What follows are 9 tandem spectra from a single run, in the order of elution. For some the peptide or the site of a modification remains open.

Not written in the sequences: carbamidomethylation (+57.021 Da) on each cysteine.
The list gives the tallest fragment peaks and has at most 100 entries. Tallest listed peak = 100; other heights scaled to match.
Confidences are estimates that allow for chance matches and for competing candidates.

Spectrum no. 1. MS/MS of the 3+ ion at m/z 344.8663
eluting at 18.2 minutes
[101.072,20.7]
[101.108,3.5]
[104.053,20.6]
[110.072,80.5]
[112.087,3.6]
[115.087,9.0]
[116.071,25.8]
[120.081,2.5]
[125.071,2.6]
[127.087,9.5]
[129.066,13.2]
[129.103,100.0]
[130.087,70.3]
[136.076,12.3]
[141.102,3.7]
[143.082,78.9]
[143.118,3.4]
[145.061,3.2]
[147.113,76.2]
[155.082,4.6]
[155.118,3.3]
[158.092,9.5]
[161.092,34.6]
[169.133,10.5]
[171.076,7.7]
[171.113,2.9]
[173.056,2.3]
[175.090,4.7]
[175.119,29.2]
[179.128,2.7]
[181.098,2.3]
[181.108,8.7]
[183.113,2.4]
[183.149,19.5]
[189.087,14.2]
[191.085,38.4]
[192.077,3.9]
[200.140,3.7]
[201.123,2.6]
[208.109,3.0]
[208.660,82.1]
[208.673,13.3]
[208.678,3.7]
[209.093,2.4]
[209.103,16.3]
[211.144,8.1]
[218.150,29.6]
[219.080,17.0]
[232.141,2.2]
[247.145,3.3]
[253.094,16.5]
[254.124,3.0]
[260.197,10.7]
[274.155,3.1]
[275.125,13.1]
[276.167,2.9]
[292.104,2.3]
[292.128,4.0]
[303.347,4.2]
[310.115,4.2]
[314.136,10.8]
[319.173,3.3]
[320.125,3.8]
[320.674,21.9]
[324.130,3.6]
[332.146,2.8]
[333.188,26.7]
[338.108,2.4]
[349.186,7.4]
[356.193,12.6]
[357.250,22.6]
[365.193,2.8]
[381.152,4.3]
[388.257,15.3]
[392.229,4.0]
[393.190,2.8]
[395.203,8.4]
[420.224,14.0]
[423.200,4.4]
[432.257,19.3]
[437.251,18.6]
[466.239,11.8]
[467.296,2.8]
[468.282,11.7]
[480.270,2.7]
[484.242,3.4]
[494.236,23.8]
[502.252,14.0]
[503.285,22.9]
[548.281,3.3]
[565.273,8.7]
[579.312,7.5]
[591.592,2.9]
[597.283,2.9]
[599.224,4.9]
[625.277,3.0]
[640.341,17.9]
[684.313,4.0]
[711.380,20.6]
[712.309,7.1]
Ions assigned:
mz,ion
147.113,y1
260.197,y2
357.250,y3
179.128,y3^2
349.186,b3
420.224,b4
548.281,b5
129.103,y1-H2O
130.087,y1-NH3
467.296,y4-H2O
468.282,y4-NH3
274.155,b2-H2O
101.108,a1
392.229,a4
101.072,immonium Q
136.076,immonium Y
Best candidate: KYGAQQPLK (confidence 80%)
Neutral mass: 1031.577 Da
Probably mixed in: TSMAHDGLAK [z=3] - b2 189.087, y2 218.150, b3 320.125, y4 388.257, y5 503.285, y6 640.341, y7 711.380

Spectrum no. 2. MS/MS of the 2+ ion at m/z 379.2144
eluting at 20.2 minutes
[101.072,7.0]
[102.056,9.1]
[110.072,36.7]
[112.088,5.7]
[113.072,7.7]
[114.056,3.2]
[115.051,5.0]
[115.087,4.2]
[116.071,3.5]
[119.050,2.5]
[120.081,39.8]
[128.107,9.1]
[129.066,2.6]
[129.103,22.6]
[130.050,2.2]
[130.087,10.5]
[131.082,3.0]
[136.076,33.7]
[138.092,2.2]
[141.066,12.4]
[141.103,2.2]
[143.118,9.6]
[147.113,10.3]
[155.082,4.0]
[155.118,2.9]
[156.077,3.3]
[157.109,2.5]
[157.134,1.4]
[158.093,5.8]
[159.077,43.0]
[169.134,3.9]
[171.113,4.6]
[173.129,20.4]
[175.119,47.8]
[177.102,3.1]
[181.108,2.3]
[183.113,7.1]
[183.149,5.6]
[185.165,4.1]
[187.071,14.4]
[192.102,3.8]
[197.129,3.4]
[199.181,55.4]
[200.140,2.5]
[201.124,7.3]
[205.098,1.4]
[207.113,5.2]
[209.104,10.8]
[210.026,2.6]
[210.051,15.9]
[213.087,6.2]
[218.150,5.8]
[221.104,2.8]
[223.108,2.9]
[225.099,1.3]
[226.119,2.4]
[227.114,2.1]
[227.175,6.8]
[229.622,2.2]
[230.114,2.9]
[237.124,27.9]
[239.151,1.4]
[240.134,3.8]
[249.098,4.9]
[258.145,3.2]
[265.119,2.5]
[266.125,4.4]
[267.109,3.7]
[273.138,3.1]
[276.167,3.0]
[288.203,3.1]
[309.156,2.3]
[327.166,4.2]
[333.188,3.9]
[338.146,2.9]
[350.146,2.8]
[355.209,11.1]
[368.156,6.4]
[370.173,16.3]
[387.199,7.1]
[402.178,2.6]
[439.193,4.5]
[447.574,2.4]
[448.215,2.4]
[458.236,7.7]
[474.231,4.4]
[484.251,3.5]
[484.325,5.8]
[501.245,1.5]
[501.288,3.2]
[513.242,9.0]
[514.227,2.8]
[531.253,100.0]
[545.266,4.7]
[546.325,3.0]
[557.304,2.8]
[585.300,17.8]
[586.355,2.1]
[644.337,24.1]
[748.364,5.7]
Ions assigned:
mz,ion
175.119,y1
387.199,y3
474.231,y4
531.253,y5
644.337,y6
227.175,b2
157.109,y1-H2O
158.093,y1-NH3
370.173,y3-NH3
513.242,y5-H2O
514.227,y5-NH3
199.181,a2
240.134,int. IGS-H2O
258.145,int. IGS
112.088,immonium R-NH3
Best candidate: IIGSPDR (confidence 85%)
Precursor error: +1.6 ppm
Neutral mass: 756.414 Da
Probably mixed in: DAVTYTEHAK [z=3] - y1 147.113, b2 187.071, y2 218.150, y3 355.209, y4 484.251, y5 585.300, y6 748.364

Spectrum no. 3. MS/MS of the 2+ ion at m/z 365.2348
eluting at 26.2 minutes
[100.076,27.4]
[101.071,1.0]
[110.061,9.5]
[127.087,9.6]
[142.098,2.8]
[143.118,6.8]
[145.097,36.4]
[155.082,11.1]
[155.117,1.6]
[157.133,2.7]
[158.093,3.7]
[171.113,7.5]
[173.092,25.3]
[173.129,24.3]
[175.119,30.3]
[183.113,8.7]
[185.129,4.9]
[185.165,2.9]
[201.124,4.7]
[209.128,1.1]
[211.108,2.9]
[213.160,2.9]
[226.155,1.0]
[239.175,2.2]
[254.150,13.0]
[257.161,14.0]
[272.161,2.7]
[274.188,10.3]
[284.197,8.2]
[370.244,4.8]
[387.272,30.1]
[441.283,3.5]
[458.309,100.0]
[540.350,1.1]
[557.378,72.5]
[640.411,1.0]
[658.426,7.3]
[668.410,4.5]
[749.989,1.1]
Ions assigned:
mz,ion
175.119,y1
387.272,y3
458.309,y4
557.378,y5
658.426,y6
173.092,b2
272.161,b3
158.093,y1-NH3
370.244,y3-NH3
441.283,y4-NH3
540.350,y5-NH3
640.411,y6-H2O
155.082,b2-H2O
254.150,b3-H2O
145.097,a2
143.118,int. VA-CO
171.113,int. VA
173.129,int. TV-CO
183.113,int. TV-H2O
185.165,int. VL-CO
201.124,int. TV
213.160,int. VL
284.197,int. AVL
Best candidate: ATVAVLR (confidence 85%); or ATVALVR (confidence 5%)
Two adjacent residues could be the other way round.
Precursor error: +0.8 ppm
Neutral mass: 728.455 Da

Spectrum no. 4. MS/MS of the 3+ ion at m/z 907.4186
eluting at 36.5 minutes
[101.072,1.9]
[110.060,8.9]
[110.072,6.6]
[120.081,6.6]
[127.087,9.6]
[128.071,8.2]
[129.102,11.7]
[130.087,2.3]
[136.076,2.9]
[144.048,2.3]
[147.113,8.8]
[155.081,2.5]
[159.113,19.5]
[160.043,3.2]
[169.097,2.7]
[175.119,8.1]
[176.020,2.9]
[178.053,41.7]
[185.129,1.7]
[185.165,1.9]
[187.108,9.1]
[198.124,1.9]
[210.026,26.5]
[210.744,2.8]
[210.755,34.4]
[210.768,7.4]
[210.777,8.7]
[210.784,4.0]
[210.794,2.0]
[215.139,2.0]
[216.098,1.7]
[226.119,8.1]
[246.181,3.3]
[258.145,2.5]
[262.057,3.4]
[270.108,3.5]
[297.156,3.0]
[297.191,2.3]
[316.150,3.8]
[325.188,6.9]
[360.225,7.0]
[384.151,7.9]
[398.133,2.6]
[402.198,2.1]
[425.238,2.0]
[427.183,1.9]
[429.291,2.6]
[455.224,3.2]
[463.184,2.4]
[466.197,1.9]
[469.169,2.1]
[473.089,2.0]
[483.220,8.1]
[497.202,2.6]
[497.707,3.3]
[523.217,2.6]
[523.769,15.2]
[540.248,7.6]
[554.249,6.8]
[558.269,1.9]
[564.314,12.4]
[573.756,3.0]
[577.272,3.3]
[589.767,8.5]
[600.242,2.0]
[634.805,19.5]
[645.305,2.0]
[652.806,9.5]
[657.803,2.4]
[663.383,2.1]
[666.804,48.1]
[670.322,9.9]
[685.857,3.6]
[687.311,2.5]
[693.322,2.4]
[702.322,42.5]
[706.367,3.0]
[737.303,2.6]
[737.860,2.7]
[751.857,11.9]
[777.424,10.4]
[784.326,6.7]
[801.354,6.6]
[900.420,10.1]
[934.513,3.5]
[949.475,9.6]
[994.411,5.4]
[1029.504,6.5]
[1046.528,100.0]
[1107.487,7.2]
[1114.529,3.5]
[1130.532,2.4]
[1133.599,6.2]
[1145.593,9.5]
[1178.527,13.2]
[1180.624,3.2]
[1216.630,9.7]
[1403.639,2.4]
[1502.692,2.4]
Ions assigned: no ion series assigned
Best candidate: none found
Neutral mass: 2719.234 Da

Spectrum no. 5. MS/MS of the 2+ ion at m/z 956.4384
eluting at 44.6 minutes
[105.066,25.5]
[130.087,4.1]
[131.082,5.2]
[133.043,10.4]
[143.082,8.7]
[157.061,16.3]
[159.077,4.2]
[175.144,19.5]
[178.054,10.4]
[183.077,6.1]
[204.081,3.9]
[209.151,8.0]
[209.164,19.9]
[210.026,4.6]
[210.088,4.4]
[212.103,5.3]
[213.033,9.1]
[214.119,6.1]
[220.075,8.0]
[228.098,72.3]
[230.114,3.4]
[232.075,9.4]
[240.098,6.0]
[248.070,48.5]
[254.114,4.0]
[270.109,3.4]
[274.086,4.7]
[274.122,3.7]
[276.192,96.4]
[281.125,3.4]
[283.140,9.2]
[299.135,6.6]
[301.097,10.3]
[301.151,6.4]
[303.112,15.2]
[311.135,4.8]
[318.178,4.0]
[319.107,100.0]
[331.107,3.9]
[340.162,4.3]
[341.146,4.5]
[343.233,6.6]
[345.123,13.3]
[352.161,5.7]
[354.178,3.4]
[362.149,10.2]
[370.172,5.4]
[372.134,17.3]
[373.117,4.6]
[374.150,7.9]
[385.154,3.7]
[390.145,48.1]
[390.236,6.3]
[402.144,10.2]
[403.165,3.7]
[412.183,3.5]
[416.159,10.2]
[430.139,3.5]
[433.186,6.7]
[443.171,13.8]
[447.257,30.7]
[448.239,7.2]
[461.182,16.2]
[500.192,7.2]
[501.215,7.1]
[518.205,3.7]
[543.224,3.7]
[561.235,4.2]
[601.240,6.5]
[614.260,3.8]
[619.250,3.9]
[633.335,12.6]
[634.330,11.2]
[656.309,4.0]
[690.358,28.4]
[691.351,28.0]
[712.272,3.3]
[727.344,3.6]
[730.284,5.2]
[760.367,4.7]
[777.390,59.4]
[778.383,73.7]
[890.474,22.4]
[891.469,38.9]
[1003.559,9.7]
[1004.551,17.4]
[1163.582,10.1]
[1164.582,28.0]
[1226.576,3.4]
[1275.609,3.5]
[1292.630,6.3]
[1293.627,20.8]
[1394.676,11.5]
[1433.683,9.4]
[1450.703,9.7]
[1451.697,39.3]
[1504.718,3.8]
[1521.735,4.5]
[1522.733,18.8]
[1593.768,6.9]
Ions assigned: no ion series assigned
Best candidate: unassigned
Neutral mass: 1910.862 Da

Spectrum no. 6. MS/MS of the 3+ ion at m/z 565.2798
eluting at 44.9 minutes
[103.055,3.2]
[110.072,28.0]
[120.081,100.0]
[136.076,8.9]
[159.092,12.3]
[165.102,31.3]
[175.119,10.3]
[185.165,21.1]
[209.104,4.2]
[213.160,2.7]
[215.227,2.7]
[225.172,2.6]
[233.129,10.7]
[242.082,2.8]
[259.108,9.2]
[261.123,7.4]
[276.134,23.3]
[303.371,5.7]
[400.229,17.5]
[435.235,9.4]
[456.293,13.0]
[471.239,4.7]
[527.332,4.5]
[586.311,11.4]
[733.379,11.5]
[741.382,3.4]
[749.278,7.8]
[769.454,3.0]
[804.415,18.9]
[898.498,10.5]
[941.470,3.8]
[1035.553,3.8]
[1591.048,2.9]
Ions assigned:
mz,ion
175.119,y1
400.229,y4
586.311,y5
733.379,y6
804.415,y7
941.470,y8
471.239,y8^2
276.134,b2
259.108,b2-NH3
209.104,int. HA
110.072,immonium H
120.081,immonium F
136.076,immonium Y
159.092,immonium W
Best candidate: FQVASGYHAFWPAGR (confidence 99%)
Precursor error: +0.9 ppm
Neutral mass: 1692.818 Da
Probably mixed in: VLPYWHEEIAPAIR [z=3] - b2 213.160, y4 456.293, y5 527.332, y7 769.454, y8 898.498, y9 1035.553

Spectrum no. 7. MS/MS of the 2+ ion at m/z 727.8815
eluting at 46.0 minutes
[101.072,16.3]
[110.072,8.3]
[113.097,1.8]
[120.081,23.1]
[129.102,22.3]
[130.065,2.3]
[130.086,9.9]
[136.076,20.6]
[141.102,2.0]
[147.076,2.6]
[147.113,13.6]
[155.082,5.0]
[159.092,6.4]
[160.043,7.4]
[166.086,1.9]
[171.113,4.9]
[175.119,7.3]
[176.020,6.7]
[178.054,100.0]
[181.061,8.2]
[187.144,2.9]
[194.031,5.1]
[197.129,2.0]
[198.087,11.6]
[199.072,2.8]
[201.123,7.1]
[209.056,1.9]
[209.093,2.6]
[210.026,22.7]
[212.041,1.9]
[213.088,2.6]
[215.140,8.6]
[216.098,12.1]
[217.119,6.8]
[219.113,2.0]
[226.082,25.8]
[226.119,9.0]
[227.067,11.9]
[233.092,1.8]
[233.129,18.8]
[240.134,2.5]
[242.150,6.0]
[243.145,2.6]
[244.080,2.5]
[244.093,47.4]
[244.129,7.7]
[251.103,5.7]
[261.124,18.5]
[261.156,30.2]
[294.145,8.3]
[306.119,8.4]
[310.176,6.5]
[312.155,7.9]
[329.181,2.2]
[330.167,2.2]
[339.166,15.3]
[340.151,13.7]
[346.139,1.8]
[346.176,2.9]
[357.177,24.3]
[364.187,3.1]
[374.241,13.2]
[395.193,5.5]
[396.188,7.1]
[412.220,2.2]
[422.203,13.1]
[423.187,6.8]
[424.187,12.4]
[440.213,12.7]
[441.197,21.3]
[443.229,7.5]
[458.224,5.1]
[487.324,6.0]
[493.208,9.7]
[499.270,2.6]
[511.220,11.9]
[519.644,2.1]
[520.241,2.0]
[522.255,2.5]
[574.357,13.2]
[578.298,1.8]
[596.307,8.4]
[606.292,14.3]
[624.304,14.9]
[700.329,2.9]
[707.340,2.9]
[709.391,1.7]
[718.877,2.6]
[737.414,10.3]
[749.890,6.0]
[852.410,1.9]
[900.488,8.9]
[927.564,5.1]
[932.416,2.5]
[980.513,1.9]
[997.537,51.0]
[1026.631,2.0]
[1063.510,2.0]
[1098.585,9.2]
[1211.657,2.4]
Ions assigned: no ion series assigned
Best candidate: no reliable match
Neutral mass: 1453.748 Da

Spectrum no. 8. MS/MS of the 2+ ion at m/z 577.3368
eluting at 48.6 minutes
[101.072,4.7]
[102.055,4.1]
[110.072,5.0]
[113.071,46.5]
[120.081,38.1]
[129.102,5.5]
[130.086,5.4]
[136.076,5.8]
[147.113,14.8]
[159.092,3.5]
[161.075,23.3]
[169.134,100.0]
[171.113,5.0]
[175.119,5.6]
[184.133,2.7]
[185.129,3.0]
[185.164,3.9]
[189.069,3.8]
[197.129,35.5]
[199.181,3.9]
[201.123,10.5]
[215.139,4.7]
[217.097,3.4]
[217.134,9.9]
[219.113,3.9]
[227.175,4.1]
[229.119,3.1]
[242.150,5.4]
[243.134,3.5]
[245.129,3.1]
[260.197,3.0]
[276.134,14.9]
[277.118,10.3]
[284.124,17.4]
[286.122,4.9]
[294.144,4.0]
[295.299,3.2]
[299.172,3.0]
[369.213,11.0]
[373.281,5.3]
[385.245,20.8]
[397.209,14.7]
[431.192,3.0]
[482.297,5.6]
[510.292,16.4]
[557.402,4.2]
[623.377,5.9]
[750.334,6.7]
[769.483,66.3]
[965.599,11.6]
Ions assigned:
mz,ion
147.113,y1
260.197,y2
373.281,y3
557.402,y5
769.483,y7
385.245,y7^2
965.599,y9
189.069,b2
286.122,b3
129.102,y1-H2O
130.086,y1-NH3
161.075,a2
284.124,int. PDA
397.209,int. PDAI
510.292,int. PDAIL
623.377,int. PDAILL
Best candidate: GMPVPDAILLK (confidence 98%)
Precursor error: +1.2 ppm
Neutral mass: 1152.659 Da

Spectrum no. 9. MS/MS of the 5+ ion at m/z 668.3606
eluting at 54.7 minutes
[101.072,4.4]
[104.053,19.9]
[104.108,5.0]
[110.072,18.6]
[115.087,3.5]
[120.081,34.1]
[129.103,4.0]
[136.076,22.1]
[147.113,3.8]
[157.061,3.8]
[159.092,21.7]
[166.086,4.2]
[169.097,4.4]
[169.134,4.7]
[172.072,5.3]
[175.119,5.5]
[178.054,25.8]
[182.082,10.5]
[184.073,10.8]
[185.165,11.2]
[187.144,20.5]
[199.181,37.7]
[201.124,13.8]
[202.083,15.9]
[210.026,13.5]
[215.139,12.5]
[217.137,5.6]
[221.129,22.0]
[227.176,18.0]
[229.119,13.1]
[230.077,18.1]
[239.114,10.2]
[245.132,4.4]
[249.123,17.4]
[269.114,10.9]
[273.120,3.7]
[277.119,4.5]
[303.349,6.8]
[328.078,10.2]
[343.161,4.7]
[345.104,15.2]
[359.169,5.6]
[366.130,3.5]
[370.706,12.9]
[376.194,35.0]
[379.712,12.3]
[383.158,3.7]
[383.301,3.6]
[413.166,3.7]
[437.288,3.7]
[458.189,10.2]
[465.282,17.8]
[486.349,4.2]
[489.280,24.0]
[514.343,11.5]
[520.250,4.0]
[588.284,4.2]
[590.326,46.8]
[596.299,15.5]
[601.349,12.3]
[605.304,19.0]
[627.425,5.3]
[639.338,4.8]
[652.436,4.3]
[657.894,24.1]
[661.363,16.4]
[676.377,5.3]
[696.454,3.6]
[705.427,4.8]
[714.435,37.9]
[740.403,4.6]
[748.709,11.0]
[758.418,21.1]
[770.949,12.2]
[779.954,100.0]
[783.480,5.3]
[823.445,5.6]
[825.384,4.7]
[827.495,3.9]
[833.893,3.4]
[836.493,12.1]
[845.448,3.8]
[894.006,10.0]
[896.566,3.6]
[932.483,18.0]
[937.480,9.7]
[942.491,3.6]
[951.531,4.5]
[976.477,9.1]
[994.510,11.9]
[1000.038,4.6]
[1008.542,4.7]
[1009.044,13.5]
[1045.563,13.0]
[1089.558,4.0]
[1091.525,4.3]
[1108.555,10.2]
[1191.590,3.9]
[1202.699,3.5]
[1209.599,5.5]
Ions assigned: no ion series assigned
Best candidate: unidentified
Neutral mass: 3336.767 Da

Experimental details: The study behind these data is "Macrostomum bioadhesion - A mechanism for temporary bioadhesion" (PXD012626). This one is from Macrostomum lignano. Footprint, tail tissue or PNA pull-down proteins reduced (DTT), alkylated (iodoacetamide), digested with trypsin, chymotrypsin, V8, LysC or LysN, ZipTip C18 cleanup; nano-HPLC C18 column coupled to Q Exactive. Conditions of this sample: strain: DV1; material: tail tissue; extract: deglycosylated. Enzyme used for proteolysis: trypsin. Spectra were acquired by HCD fragmentation; the instrument was Q Exactive.